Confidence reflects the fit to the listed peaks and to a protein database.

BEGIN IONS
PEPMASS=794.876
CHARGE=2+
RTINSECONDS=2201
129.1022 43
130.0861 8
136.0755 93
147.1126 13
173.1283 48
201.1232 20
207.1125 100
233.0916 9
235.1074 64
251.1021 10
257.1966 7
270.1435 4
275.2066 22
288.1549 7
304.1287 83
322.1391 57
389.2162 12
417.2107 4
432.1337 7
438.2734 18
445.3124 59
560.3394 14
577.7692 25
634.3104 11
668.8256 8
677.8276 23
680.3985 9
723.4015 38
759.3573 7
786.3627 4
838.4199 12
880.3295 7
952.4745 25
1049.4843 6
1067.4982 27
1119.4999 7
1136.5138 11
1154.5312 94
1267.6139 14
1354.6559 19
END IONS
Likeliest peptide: AYSLSDNDYDGIKK
Assignment confidence: 0.99
Modified residues: none
Formula: C69H105N17O26
Cleavages seen: 11 of 13
Neutral mass: 1587.737 Da
Interpreted peaks:
129.1022: y1-H2O
130.0861: y1-NH3
136.0755: imm(Y)
147.1126: y1
173.1283: int(SL-CO)
201.1232: int(SL)
207.1125: a2
233.0916: int(YS-H2O)
235.1074: b2
251.1021: int(YS)
257.1966: y2-H2O
270.1435: int(SLS-H2O)
275.2066: y2
288.1549: int(SLS)
304.1287: b3-H2O
322.1391: b3
417.2107: b4-H2O
432.1337: int(SDND)
445.3124: y4
560.3394: y5
577.7692: y10(2+)
634.3104: y11(2+)
668.8256: y12-H2O(2+)
677.8276: y12(2+)
723.4015: y6
759.3573: y13(2+)
786.3627: parent-NH3(2+)
952.4745: y8
1049.4843: y9-H2O
1067.4982: y9
1136.5138: y10-H2O
1154.5312: y10
1267.6139: y11
1354.6559: y12

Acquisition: Source species: Homo sapiens. Peptides were fragmented with HCD.